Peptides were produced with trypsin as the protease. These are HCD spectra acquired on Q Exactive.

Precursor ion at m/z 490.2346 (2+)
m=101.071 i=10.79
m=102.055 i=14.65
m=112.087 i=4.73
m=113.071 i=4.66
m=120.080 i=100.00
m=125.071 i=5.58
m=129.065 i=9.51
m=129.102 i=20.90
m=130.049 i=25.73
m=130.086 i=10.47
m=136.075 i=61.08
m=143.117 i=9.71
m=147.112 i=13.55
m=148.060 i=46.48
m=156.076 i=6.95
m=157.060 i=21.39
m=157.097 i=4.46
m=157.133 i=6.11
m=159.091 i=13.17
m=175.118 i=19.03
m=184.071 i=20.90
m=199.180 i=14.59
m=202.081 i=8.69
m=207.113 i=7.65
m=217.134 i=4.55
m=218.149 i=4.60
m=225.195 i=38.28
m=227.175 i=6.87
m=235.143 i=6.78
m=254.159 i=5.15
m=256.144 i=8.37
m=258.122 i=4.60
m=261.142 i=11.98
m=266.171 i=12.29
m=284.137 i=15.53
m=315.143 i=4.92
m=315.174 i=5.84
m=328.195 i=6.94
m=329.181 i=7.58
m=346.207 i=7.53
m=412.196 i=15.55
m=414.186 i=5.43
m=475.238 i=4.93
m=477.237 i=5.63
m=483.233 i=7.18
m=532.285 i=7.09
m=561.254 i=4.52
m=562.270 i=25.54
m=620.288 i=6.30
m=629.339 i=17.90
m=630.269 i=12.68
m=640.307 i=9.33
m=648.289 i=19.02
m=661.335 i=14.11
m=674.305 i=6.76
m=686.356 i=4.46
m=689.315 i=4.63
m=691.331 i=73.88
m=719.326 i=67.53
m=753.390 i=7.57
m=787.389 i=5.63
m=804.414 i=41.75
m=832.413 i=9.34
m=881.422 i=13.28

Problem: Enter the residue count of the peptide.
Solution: The peptide has 8 residues.

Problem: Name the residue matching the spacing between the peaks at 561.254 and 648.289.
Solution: The difference is 87.035, which corresponds to serine (S), residue mass 87.032.

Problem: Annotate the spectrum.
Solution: 102.055: E immonium, 112.087: R-NH3 immonium, 120.080: F immonium, 130.049: y_1-H2O, 148.060: y_1, 254.159: b_2, 261.142: y_2, 414.186: b_3, 561.254: b_4, 620.288: a_5, 630.269: b_5-H2O, 648.289: b_5, 691.331: a_6, 719.326: b_6, 804.414: a_7, 832.413: b_7

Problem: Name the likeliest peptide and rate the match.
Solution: RPC(cam)FSALE
ID confidence: 99%

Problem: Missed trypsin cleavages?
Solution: No.

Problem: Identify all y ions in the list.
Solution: y1 and y2.